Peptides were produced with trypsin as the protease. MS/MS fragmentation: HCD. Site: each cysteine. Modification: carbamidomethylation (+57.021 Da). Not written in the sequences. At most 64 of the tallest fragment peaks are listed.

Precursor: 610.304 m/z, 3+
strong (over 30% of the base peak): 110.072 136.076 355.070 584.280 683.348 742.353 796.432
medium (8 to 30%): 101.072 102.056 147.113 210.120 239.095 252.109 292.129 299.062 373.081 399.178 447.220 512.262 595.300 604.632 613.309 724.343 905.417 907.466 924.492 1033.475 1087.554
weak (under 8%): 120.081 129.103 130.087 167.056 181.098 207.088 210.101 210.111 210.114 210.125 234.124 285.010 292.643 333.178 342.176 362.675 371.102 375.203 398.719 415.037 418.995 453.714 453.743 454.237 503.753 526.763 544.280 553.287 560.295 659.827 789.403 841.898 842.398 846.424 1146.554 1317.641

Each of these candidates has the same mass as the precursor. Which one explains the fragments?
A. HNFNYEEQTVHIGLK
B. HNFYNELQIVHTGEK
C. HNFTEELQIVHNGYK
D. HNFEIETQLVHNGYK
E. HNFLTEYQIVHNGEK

Option: E; peptide: HNFLTEYQIVHNGEK. Count the b and y ions that match: 6 for A, 7 for B, 6 for C, 6 for D and 24 for E.

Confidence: 99%
Annotated peaks: {"y1": 147.113, "y3": 333.178, "y4": 447.220, "y5": 584.280, "y5++": 292.643, "y6": 683.348, "y6++": 342.176, "y7": 796.432, "y7++": 398.719, "y8": 924.492, "y9": 1087.554, "y9++": 544.280, "y11": 1317.641, "y13++": 789.403, "y14++": 846.424, "b2": 252.109, "b3": 399.178, "b4": 512.262, "b5": 613.309, "b6": 742.353, "b7": 905.417, "b8": 1033.475, "b9": 1146.554, "b14++": 841.898, "y1-H2O": 129.103, "y1-NH3": 130.087, "y8-NH3": 907.466, "y8-H2O++": 453.743, "y8-NH3++": 454.237, "b5-H2O": 595.300, "b6-H2O": 724.343, "b6-H2O++": 362.675, "precursor-NH3+++": 604.632, "int. YQ": 292.129, "int. NFL": 375.203, "Imm-Q": 101.072, "Imm-E": 102.056, "Imm-H": 110.072, "Imm-F": 120.081, "Imm-Y": 136.076, "b14++ iso1": 842.398}